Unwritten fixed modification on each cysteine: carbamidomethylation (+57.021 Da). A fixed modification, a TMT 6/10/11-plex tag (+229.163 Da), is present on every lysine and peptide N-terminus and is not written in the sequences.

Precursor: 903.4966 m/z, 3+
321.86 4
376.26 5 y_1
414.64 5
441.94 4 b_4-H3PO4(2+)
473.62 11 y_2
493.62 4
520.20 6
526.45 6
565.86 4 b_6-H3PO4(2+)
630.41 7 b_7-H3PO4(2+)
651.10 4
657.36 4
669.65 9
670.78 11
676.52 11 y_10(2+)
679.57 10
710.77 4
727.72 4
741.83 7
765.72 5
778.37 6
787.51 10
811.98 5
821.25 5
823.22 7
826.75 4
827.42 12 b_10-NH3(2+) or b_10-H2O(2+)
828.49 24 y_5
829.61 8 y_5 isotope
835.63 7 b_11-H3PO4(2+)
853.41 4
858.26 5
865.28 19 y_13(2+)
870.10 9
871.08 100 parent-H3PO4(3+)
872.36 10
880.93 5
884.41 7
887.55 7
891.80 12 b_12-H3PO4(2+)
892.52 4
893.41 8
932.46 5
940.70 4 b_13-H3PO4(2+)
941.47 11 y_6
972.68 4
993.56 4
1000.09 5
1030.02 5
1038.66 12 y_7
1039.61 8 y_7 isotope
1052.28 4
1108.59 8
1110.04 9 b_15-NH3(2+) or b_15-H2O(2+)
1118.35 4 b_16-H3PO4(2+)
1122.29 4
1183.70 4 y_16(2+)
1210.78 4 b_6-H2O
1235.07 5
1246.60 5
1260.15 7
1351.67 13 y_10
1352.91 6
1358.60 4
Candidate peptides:
  LKS[+79.9663]LFTEPSEPLPEEPK (0.85)
  LKSLFT[+79.9663]EPSEPLPEEPK (0.15)
Modified residues: phosphorylation on S3 | Monoisotopic mass: 2707.4694 Da | Protein match: Probable proton-coupled zinc antiporter SLC30A3 (Slc30a3, P97441) | Location: 30-46 | Measured neutral mass: 2707.468 Da

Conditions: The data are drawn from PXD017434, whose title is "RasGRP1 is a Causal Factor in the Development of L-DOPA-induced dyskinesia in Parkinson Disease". This one is from Mus musculus. The sample was digested using trypsin. The peptide ions were fragmented by CID; the mass spectrometer was Orbitrap Fusion. Low-resolution MS/MS; allow 0.5 m/z on fragment masses.